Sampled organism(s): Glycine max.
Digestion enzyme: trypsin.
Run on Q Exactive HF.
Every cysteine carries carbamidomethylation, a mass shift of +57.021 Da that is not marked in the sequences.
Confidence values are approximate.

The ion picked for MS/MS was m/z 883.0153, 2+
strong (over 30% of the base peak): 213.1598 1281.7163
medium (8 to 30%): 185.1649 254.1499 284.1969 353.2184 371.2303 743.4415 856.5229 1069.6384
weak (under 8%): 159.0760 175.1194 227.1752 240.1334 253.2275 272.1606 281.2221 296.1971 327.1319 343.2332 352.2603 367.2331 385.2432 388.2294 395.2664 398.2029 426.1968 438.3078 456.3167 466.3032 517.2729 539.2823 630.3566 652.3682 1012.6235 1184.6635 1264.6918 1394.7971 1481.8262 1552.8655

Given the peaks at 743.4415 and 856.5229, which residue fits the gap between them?
The spacing of 113.0814 matches leucine or isoleucine (L/I), whose residue mass is 113.0841.

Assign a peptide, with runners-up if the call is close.
LVASLPDGGVLLLENVR, probability 0.99

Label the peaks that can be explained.
1281.7163 -> y12, 213.1598 -> b2, 353.2184 -> b4-18, 1069.6384 -> y10, 185.1649 -> a2, 254.1499 -> internal-ASL-18, 856.5229 -> y7, 371.2303 -> b4, 284.1969 -> b3, 743.4415 -> y6, 630.3566 -> y5, 1184.6635 -> y11, 388.2294 -> y3, 517.2729 -> y4, 1552.8655 -> y15, 1481.8262 -> y14, 272.1606 -> internal-ASL, 426.1968 -> internal-PDGGV, 539.2823 -> internal-PDGGVL, 466.3032 -> b5-18, 1012.6235 -> y9, 1394.7971 -> y13, 327.1319 -> internal-PDGG, 175.1194 -> y1, 343.2332 -> a4, 227.1752 -> internal-LL, 1264.6918 -> y12-17, 159.0760 -> internal-AS

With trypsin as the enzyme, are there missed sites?
Zero missed sites.

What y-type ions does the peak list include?
y1, y3, y4, y5, y6, y7, y9, y10, y11, y12, y13, y14 and y15.

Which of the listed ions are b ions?
b2, b3 and b4.

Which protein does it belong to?
Phosphoglycerate kinase (LOC100795933, I1KTX8), residues 185 to 201 (shared; other genes: 1).